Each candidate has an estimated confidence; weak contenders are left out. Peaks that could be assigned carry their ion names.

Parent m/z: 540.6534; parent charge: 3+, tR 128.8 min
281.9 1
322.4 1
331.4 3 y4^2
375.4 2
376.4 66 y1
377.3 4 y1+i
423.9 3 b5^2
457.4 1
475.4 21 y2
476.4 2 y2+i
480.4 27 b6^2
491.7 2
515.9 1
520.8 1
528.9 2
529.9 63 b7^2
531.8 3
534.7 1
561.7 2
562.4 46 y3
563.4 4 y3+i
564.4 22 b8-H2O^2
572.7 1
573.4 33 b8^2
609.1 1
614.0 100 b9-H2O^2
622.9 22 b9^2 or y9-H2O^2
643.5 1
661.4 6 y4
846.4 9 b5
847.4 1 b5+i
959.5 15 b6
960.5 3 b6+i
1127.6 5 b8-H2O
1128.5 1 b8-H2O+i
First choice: (tmt)-QLDMELVSVK(tmt) [99%]
Chemical formula: C66[13C]8H128N14[15N]2O21S | Calculated monoisotopic mass: 1618.9370 Da | Precursor mass error: +0.9 ppm | Bond coverage: 5 of 9 | Protein's organism: Homo sapiens | Observed mass: 1618.938 Da

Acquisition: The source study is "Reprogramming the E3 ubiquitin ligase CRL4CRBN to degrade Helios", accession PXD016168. The sample under study is from Homo sapiens. Proteolysis was carried out with trypsin. Acquired on Orbitrap Fusion Lumos with CID. MS2 resolution: low (0.5 m/z tolerance).